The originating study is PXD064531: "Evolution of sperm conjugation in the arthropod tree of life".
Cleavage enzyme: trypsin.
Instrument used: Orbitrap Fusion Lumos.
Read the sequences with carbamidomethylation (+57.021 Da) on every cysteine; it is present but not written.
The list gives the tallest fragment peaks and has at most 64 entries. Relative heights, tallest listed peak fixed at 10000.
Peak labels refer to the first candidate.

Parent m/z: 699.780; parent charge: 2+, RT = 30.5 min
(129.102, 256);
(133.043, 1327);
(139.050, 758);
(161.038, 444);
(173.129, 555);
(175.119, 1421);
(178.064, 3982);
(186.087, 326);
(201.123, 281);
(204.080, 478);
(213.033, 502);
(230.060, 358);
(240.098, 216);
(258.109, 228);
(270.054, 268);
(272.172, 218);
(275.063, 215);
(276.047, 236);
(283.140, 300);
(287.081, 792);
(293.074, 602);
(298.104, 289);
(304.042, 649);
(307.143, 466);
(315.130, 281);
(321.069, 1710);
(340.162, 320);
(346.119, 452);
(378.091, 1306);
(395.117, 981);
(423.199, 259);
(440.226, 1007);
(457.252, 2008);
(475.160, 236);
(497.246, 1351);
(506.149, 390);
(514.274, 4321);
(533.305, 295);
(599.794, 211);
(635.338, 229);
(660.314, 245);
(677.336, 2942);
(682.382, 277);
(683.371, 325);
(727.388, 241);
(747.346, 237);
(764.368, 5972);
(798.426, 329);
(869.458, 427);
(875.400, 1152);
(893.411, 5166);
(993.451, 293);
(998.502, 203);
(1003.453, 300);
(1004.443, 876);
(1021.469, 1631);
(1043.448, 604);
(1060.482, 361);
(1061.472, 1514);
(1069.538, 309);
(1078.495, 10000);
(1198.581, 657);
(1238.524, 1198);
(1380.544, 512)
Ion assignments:
mz,ion
175.119,y1+
457.252,y4+
514.274,y5+
677.336,y6+
764.368,y7+
893.411,y8+
1021.469,y9+
1078.495,y10+
1238.524,y11+
321.069,b2+
378.091,b3+
506.149,b4+
440.226,y4-NH3+
497.246,y5-NH3+
660.314,y6-NH3+
747.346,y7-NH3+
875.400,y8-H2O+
1003.453,y9-H2O+
1004.443,y9-NH3+
1060.482,y10-H2O+
1061.472,y10-NH3+
133.043,a1+
293.074,a2+
186.087,internal GQ
240.098,internal QE-H2O
258.109,internal QE
283.140,internal PGQ
315.130,internal GQE
340.162,internal GPGQ
346.119,internal CGQ
475.160,internal CGQE
Possible sequences:
* CCGQESYGPGQR | confident
PTMs: only the fixed ones
Elemental formula: C54H83N19O21S2
Monoisotopic mass: 1397.5452 Da
From protein: Uncharacterized protein (g.28028, A0A1B6FLC7)
Location: 46-57